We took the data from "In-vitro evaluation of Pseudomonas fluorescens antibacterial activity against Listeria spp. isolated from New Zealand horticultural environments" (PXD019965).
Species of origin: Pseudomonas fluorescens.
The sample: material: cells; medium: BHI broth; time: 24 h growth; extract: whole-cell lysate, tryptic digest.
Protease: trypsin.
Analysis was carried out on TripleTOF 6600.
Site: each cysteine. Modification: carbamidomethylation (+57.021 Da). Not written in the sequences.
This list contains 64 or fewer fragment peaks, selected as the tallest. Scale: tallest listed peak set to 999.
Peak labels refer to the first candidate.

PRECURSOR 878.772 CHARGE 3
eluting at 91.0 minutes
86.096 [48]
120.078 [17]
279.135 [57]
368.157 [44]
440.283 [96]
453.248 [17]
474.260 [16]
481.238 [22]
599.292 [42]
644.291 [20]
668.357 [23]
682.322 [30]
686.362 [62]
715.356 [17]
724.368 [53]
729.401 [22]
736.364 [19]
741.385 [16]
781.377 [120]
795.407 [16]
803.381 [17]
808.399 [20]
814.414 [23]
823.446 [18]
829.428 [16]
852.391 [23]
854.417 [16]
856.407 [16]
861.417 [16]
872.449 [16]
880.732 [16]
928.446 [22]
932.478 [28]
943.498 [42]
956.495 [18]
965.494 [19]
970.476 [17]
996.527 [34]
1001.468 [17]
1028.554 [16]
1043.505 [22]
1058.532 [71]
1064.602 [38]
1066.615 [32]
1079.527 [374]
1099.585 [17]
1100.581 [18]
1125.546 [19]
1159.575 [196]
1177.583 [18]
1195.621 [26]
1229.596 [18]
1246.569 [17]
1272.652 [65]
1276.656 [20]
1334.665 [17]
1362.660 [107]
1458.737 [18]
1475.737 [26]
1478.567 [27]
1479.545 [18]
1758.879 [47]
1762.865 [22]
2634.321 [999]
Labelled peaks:
  686.362 y6
  943.498 y9
  1058.532 y10
  1159.575 y11
  1272.652 y12
  1458.737 y13
  368.157 b3
  481.238 b4
  644.291 b5
  852.391 b7
  965.494 b8
  1079.527 b9
  1362.660 b11
  1475.737 b12
  1043.505 b18^2
  668.357 y6-H2O
  1334.665 a11
  86.096 imm. L/I
What it could be:
1) (pyro)-QQQIYAHLNPWITDGSIHAVTMK [99%]
Monoisotopic mass: 2633.3060 Da